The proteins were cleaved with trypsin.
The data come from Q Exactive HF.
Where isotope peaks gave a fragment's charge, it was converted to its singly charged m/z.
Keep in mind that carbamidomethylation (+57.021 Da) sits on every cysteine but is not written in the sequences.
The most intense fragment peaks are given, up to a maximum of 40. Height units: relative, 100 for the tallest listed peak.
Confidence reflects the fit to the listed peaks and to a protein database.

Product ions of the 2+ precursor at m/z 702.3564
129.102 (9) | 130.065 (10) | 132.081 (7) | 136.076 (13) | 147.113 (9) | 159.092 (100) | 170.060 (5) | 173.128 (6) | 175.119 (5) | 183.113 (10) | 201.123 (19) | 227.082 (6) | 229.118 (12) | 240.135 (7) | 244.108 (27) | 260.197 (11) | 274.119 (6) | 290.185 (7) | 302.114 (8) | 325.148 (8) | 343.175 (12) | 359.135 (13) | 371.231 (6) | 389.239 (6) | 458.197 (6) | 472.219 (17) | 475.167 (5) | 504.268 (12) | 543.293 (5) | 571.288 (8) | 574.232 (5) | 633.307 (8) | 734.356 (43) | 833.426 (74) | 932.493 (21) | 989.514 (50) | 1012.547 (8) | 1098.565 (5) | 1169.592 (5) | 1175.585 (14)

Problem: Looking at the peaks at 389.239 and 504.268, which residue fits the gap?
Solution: A gap of 115.029 fits aspartate (D), residue mass 115.027.

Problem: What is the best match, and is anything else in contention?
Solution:
#1 LDWGVVTEDELK 0.99

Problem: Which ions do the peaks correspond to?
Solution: 147.113 (y1) | 260.197 (y2) | 389.239 (y3) | 504.268 (y4) | 633.307 (y5) | 734.356 (y6) | 833.426 (y7) | 932.493 (y8) | 989.514 (y9) | 1175.585 (y10) | 229.118 (b2) | 472.219 (b4) | 571.288 (b5) | 129.102 (y1-H2O) | 371.231 (y3-H2O) | 201.123 (a2) | 543.293 (a5) | 244.108 (internal WG) | 274.119 (internal DW-CO) | 302.114 (internal DW) | 343.175 (internal WGV) | 359.135 (internal DWG) | 475.167 (internal TEDE) | 159.092 (immonium W)

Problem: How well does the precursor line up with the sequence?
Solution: Calculated m/z: 702.3563; error: +0.2 ppm.

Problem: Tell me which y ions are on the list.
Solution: y1, y2, y3, y4, y5, y6, y7, y8, y9 and y10.

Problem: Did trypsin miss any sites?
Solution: Zero missed sites.

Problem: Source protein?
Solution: Pyruvate dehydrogenase E1 component subunit alpha (BJF96_g4570, A0A2J8CZL4), residues 342 to 353.